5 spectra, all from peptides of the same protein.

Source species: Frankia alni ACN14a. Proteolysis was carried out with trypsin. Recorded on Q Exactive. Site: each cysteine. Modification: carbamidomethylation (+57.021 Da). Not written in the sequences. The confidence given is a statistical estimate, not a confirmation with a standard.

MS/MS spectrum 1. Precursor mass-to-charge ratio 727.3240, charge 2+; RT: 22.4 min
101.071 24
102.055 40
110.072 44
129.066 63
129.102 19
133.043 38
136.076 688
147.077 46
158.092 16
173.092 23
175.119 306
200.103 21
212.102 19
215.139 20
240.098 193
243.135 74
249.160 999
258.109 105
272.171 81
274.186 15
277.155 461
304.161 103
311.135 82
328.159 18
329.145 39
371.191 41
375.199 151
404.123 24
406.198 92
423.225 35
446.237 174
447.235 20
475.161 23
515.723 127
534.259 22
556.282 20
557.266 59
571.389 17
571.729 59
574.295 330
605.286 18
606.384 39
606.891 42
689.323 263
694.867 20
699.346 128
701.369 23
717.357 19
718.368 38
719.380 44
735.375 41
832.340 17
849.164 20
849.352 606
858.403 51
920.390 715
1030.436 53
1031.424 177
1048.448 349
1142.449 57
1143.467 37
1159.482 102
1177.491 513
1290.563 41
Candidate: YLEQACDQAAER (99%)
Peak labels: 101.071 is imm(Q), 102.055 is imm(E), 133.043 is imm(C(cam)), 136.076 is imm(Y), 158.092 is y1-NH3+, 175.119 is y1+, 200.103 is int QA, 215.139 is int LE-CO, 240.098 is int EQ-H2O, 243.135 is int LE, 249.160 is a2+, 258.109 is int EQ, 277.155 is b2+, 304.161 is y2+, 311.135 is int EQA-H2O, 329.145 is int EQA, 371.191 is int LEQ, 375.199 is y3+, 404.123 is int CDQ, 406.198 is b3+, 446.237 is y4+, 475.161 is int QACD, 515.723 is y9-H2O++, 534.259 is b4+, 556.282 is y5-H2O+, 557.266 is y5-NH3+, 574.295 is y5+, 689.323 is y6+, 849.352 is y7+, 920.390 is y8+, 1030.436 is y9-H2O+, 1031.424 is y9-NH3+, 1048.448 is y9+, 1159.482 is y10-H2O+, 1177.491 is y10+

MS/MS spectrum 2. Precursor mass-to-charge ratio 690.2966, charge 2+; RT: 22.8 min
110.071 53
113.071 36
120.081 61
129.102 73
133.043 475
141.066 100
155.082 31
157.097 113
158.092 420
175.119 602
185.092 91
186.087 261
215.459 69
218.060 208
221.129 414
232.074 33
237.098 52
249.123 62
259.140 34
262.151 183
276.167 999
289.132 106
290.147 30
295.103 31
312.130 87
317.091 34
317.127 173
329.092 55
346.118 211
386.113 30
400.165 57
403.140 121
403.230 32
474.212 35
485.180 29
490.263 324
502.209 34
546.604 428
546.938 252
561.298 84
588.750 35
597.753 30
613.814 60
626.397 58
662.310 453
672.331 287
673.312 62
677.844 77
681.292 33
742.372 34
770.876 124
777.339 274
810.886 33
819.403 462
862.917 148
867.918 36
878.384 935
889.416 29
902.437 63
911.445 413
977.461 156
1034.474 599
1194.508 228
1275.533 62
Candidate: NACGVTDGDSLDR (99%)
Peak labels: 129.102 is int GV-CO, 133.043 is imm(C(cam)), 157.097 is int GV, 158.092 is a2+, 175.119 is y1+, 186.087 is b2+, 218.060 is int CG, 232.074 is int AC, 290.147 is y2+, 317.127 is int CGV, 329.092 is b3-NH3+, 346.118 is b3+, 386.113 is b4-NH3+, 403.140 is b4+, 403.230 is y3+, 474.212 is a5+, 485.180 is b5-NH3+, 490.263 is y4+, 502.209 is b5+, 588.750 is y11-H2O++, 597.753 is y11++, 662.310 is y6+, 681.292 is p-H2O++, 777.339 is y7+, 878.384 is y8+, 977.461 is y9+, 1034.474 is y10+, 1194.508 is y11+

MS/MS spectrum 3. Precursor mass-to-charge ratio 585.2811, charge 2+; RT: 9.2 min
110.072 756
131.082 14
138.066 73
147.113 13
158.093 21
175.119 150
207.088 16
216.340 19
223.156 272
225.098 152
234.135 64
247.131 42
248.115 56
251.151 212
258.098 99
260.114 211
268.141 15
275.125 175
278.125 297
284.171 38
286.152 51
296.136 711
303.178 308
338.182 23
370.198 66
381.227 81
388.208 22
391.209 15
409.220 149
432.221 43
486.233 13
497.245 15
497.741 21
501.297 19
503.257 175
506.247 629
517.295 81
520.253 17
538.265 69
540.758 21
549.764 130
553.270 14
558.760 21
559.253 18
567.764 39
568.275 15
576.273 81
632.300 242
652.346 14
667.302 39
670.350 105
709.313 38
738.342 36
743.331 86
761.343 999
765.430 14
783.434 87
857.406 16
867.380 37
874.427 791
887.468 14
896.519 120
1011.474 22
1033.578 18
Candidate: ASHIEEAEQR (99%)
Peak labels: 110.072 is imm(H), 131.082 is a2+, 158.093 is y1-NH3+, 175.119 is y1+, 207.088 is int SH-H2O, 223.156 is int HI-CO, 225.098 is int SH, 251.151 is int HI, 268.141 is a3+, 278.125 is b3-H2O+, 286.152 is y2-NH3+, 296.136 is b3+, 303.178 is y2+, 338.182 is int SHI, 381.227 is a4+, 391.209 is b4-H2O+, 409.220 is b4+, 432.221 is y3+, 486.233 is y4-NH3+, 497.245 is y8-H2O++, 503.257 is y4+, 506.247 is y8++, 520.253 is b5-H2O+, 538.265 is b5+, 540.758 is y9-H2O++, 549.764 is y9++, 576.273 is p-H2O++, 632.300 is y5+, 667.302 is b6+, 738.342 is b7+, 743.331 is y6-H2O+, 761.343 is y6+, 857.406 is y7-NH3+, 867.380 is b8+, 874.427 is y7+

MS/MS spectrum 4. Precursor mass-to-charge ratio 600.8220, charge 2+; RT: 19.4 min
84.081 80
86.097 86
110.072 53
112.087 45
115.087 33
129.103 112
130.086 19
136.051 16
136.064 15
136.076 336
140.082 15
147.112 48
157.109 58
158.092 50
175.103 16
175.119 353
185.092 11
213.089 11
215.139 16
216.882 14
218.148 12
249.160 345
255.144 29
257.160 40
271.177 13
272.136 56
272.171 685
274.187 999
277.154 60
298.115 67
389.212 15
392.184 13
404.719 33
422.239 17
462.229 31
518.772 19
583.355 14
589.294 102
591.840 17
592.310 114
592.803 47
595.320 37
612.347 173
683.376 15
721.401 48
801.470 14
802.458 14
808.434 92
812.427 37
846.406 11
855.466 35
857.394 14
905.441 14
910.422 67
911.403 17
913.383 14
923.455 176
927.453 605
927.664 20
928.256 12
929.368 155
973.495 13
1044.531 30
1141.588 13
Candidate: RAVAVDAEDVR (99%)
Peak labels: 112.087 is imm(R-NH3), 157.109 is y1-H2O+, 158.092 is y1-NH3+, 175.119 is y1+, 257.160 is y2-NH3+, 274.187 is y2+, 389.212 is y3+, 589.294 is y5+, 592.310 is p-NH3++, 595.320 is b6-NH3+, 612.347 is b6+, 812.427 is b8+, 857.394 is y8-NH3+, 910.422 is b9-NH3+, 927.453 is b9+, 973.495 is y9+, 1044.531 is y10+
Probably mixed in: YLDSGGGKGFAK, charge 2, m/z 600.31; its peaks: 147.112 is y1+, 218.148 is y2+, 277.154 is b2+, 392.184 is b3+, 422.239 is y4+, 721.401 is y8+, 808.434 is y9+, 923.455 is y10+

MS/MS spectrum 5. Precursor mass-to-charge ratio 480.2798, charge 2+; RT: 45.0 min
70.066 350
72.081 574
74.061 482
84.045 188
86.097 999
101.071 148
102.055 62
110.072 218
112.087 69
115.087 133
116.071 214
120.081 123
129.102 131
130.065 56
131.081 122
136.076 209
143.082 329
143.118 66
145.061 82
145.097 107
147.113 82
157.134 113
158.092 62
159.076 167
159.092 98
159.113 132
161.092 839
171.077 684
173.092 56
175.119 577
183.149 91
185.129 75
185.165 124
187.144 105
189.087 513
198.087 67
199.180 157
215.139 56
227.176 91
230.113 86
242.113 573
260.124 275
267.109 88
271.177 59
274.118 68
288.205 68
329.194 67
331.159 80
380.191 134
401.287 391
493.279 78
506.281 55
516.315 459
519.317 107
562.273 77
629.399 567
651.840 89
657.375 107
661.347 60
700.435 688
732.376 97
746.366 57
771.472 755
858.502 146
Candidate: TSAALDLLR (99%)
Peak labels: 74.061 is a1+, 86.097 is imm(L/I), 112.087 is imm(R-NH3), 115.087 is int AA-CO, 131.081 is int SA-CO, 143.082 is int AA, 157.134 is int AL-CO, 158.092 is y1-NH3+, 159.076 is int SA, 161.092 is a2+, 171.077 is b2-H2O+, 175.119 is y1+, 185.129 is int AL, 189.087 is b2+, 199.180 is int LL-CO, 227.176 is int LL, 230.113 is int SAA, 242.113 is b3-H2O+, 260.124 is b3+, 271.177 is y2-NH3+, 288.205 is y2+, 331.159 is b4+, 401.287 is y3+, 516.315 is y4+, 629.399 is y5+, 700.435 is y6+, 771.472 is y7+, 858.502 is y8+

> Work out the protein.
Adenylate cyclase (FRAAL6555, Q0RBK6).

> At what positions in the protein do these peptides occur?
NACGVTDGDSLDR (322-334), ASHIEEAEQR (389-398), YLEQACDQAAER (996-1007), TSAALDLLR (1071-1079), RAVAVDAEDVR (1120-1130).

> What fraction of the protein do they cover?
Sequence coverage is 4% (55 of 1282 residues).